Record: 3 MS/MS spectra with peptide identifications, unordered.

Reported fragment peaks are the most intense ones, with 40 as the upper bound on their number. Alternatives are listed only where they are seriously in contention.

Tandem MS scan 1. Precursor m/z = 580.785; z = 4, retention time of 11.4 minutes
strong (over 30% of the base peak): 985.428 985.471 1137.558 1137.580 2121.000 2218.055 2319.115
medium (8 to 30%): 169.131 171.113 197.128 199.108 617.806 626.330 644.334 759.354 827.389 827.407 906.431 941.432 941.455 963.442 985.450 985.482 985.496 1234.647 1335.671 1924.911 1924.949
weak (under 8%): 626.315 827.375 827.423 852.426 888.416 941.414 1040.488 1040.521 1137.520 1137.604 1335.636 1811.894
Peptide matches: {"TPPVNPSREIEDPEDRKPED": "good"}
Matched peaks:
y8 985.450
a2 171.113
b2 199.108
y15++ 906.431
y6 759.354
b12 1335.671
y5-H2O 626.330
y16++ 963.442
y5 644.334
y15 1811.894
y7 888.416

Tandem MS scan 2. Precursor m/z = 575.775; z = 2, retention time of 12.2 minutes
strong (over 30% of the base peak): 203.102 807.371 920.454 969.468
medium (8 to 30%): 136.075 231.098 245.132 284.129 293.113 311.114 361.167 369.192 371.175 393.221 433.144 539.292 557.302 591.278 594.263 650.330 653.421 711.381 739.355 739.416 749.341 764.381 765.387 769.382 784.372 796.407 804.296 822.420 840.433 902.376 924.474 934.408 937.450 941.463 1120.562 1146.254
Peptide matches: {"TELGRPDAEY": "good"}
Matched peaks:
y8 920.454
b9 969.468
y7 807.371
a2 203.102
b2 231.098
internal RPD 369.192
b5 557.302
b8 840.433
b5-H2O 539.292
y2-H2O 293.113
immonium Y 136.075
a9 941.463
y5 594.263
b8-H2O 822.420
b7 769.382
y2 311.114
internal PDA 284.129

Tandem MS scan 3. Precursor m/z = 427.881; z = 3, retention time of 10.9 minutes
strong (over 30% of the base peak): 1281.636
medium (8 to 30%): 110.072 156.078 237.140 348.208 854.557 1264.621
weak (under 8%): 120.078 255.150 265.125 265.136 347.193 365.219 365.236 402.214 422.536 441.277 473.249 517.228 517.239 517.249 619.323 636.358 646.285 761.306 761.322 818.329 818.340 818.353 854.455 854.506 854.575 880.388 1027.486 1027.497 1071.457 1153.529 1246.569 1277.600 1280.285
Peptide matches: {"KVHVGDEDFVH": "firm"}
Matched peaks:
parent 1281.636
y1 156.078
immonium H 110.072
b3-NH3 348.208
b3 365.236
immonium F 120.078
b6-NH3 619.323
y3 402.214
y10 1153.529
y4 517.239
y2 255.150
y7 818.329
b8 880.388
y6 761.306
y5 646.285
b6 636.358
b9 1027.486

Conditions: Species: Homo sapiens. Sample details: run type: fraction series; strain: IHW09063; material: HLA-homozygous B lymphoblastoid cells; medium: RPMI with 15% fetal bovine serum and sodium pyruvate; extract: HLA-DQ-bound peptides (SPVL3 antibody affinity eluate); fraction: RP-HPLC fraction 17. No protease step here; the peptides were measured undigested. The instrument used was TripleTOF 5600.